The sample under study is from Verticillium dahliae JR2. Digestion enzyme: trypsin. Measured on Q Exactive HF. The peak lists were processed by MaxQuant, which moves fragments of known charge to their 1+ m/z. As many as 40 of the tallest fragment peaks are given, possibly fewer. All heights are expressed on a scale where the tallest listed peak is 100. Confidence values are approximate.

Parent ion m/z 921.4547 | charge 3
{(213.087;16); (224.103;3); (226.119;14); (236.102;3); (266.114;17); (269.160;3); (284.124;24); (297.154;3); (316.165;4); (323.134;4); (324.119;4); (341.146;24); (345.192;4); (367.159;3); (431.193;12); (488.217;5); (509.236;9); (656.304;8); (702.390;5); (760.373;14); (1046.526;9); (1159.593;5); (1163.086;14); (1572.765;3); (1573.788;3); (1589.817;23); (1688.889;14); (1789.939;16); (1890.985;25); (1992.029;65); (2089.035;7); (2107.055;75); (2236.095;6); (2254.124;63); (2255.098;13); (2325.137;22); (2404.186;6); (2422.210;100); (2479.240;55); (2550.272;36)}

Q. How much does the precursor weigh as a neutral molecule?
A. With 1.00728 as the proton mass, (m/z − 1.00728) × 3 = 2761.342 Da.

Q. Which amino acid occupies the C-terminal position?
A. Arginine, i.e. R.

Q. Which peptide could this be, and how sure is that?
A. DPAGPAFDTTTVGENIIFRPSTNWR, probability 0.99

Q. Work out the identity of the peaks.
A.
ion	m/z
y6	760.37
y13	1589.82
y14 +V	1688.89
y15 +T	1789.94
y16 +T	1890.99
y17 +T	1992.03
y18 +D	2107.06
y19 +F	2254.12
y20++ +A	1163.09
y21 +P	2422.21
y22 +G	2479.24
y23 +A	2550.27
b2 +DP	213.09
b3 +A	284.12
b4 +G	341.15
b6 +PA	509.24
b7 +F	656.30
y8-NH3	1046.53
y9-NH3	1159.59
y18-H2O	2089.04
y21-H2O	2404.19
b3-H2O	266.11
b4-H2O	323.13
int. PAG	226.12
int. AGPA	297.15
int. PAF	316.17
int. PAFD	431.19

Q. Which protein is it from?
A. Eukaryotic translation initiation factor 3 subunit G (TIF35, A0A2J8CSD4), residues 84 to 108.

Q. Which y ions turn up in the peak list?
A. y6, y13, y14, y15, y16, y17, y18, y19, y20, y21, y22 and y23.

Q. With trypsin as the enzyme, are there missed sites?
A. Missed sites: 0.